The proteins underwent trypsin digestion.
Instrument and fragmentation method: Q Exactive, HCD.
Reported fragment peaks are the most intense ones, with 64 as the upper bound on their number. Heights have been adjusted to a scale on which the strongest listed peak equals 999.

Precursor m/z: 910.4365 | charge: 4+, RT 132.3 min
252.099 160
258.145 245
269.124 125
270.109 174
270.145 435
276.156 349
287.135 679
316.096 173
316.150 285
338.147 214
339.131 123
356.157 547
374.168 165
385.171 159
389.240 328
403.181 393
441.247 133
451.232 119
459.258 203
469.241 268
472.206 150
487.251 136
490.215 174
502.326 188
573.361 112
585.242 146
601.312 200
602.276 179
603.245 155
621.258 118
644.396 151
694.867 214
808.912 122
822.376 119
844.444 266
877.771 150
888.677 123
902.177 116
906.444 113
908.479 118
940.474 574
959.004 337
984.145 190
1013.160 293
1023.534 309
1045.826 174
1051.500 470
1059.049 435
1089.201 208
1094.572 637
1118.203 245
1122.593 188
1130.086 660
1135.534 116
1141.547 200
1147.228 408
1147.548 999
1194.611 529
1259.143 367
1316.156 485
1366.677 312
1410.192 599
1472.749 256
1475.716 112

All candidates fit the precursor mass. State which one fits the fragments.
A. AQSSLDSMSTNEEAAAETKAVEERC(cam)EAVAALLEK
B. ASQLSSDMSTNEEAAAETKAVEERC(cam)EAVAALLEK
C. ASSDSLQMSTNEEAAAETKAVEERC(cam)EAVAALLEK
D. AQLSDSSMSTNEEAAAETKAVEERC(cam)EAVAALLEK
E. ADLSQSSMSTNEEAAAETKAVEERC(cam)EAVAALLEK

Candidate A.

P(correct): 99%
What each peak is:
m/z 287.135: b3
m/z 1130.086: y21++
m/z 1094.572: y20++
m/z 1410.192: y26++
m/z 940.474: y26+++
m/z 356.157: b4-H2O
m/z 1194.611: y22++
m/z 1316.156: y24++
m/z 1051.500: y29+++
m/z 1059.049: y19++
m/z 1147.228: y32+++
m/z 403.181: internal-SSLD
m/z 1259.143: y23++
m/z 276.156: y2
m/z 959.004: y17++
m/z 389.240: y3
m/z 1366.677: y25++
m/z 1023.534: y18++
m/z 1013.160: y28+++
m/z 316.150: internal-SLD
m/z 469.241: b5-H2O
m/z 844.444: y15++
m/z 258.145: y2-H2O
m/z 1118.203: y31+++
m/z 694.867: y12++
m/z 1089.201: y30+++
m/z 459.258: a5
m/z 984.145: y27+++
m/z 502.326: y4
m/z 602.276: b6
m/z 270.109: b3-NH3
m/z 374.168: b4
m/z 644.396: y6
m/z 877.771: y24+++
m/z 487.251: b5
m/z 269.124: b3-H2O
m/z 808.912: y14++
m/z 908.479: y16++
m/z 573.361: y5
m/z 1475.716: y27++